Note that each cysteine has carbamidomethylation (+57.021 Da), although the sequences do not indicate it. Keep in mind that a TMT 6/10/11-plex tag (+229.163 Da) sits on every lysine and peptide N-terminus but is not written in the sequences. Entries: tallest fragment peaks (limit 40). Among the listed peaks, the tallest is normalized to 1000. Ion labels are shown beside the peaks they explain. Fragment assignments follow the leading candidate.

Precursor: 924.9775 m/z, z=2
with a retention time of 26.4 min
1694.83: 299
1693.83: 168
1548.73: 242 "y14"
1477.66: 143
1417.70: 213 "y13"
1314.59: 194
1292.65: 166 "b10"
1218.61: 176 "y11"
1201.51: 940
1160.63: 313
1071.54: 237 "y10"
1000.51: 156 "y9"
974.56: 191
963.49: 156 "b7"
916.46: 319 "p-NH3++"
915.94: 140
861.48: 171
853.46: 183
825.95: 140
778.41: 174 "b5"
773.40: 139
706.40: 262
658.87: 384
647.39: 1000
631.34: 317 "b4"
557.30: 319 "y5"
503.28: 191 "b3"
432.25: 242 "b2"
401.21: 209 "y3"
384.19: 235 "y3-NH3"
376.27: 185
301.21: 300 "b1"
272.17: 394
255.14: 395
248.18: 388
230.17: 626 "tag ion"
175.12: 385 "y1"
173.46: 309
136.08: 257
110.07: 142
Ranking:
  AMAQFANSLEGVPER	98%
Mods: only the fixed ones; Formula: C77[13C]4H130N21[15N]O25S; Monoisotopic mass: 1847.9403 Da; Share of listed intensity explained: 41%; Bond coverage: 10 of 14; Protein match: Peptide hydrolase (CTHT_0050060, G0SBF2); Taxon: Chaetomium thermophilum; Observed mass: 1847.940 Da

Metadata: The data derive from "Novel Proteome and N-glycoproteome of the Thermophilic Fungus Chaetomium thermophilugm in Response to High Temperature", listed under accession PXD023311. The sample was obtained from Thermochaetoides thermophila. Recorded for this sample: strain: CGMCC 3.17990; material: mycelium; medium: CCM medium; time: 3 days growth; temperature: 30, 50 and 55 °C mixed in one TMT set; fraction: 2. The protein sample was treated with trypsin for digestion. These are HCD spectra acquired on Q Exactive Plus.